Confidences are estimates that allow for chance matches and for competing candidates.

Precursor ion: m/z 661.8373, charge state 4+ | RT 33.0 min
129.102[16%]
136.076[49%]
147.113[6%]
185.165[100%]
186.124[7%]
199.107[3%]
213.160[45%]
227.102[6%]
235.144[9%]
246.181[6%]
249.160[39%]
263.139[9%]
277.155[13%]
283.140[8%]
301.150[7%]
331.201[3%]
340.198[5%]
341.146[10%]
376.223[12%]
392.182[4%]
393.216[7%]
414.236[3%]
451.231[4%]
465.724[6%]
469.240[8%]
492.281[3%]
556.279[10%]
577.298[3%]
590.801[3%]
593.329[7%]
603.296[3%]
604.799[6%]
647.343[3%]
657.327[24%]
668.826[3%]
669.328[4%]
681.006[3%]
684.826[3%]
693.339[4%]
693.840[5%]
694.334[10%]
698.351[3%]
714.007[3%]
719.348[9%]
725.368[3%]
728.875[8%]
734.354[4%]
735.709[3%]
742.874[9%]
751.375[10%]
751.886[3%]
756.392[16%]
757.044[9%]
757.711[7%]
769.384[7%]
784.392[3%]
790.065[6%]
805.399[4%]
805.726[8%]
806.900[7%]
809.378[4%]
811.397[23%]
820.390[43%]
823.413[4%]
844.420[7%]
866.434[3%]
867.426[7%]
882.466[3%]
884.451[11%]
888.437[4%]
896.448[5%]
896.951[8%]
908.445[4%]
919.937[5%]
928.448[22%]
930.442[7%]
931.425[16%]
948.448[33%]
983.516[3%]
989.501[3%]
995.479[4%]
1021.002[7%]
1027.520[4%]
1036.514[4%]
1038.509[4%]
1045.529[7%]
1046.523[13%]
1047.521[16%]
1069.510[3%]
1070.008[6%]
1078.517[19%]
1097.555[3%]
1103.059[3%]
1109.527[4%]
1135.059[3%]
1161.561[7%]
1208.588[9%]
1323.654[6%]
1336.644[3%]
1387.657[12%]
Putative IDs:
1. IVYLDGKPNKEPENVQYTYM(+15.99)VK - 99%
Elemental formula: C120H186N28O37S | Calculated mass: 2643.3254 Da | Error: -2.0 ppm | Intensity explained: 80% | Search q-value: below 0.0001 | Observed mass: 2643.320 Da | Residues the ladder does not order: G6-K7, P8-E11, P12-E13
Peak annotations:
147.11,y1
246.18,y2
393.22,y3
556.28,y4
657.33,y5
820.39,y6
948.45,y7
1047.52,y8
1161.56,y9
1387.66,y11
694.33,y11++
928.45,y15++
1021.00,y17++
681.01,y17+++
1078.52,y18++
719.35,y18+++
1135.06,y19++
757.04,y19+++
811.40,y20+++
844.42,y21+++
213.16,b2
376.22,b3
751.38,b19+++
129.10,y1-H2O
492.28,y4-CH4SO
593.33,y5-CH4SO
756.39,y6-CH4SO
884.45,y7-CH4SO
930.44,y7-H2O
931.43,y7-NH3
465.72,y7-H2O++
1097.56,y9-CH4SO
1323.65,y11-CH4SO
896.45,y15-CH4SO++
919.94,y15-NH3++
1046.52,y18-CH4SO++
1069.51,y18-H2O++
1070.01,y18-NH3++
1103.06,y19-CH4SO++
983.52,b9-NH3
1036.51,b18-NH3++
185.17,a2
186.12,int(GK)
199.11,int(EP-CO)
227.10,int(EP)
235.14,int(VY-CO)
249.16,int(YL-CO)
263.14,int(VY)
277.16,int(YL)
301.15,int(DGK)
340.20,int(KPN)
341.15,int(PEN)
392.18,int(YLD)
414.24,int(LDGK)
469.24,int(PNKE)
136.08,imm(Y)
896.95,y15-CH4SO++ 13C

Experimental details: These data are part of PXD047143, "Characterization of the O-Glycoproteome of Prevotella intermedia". Sample: Prevotella intermedia ATCC 25611 = DSM 20706. Experimental condition: strain: ATCC 25611. The digesting enzyme was trypsin. Analysis was carried out on Orbitrap Fusion Lumos.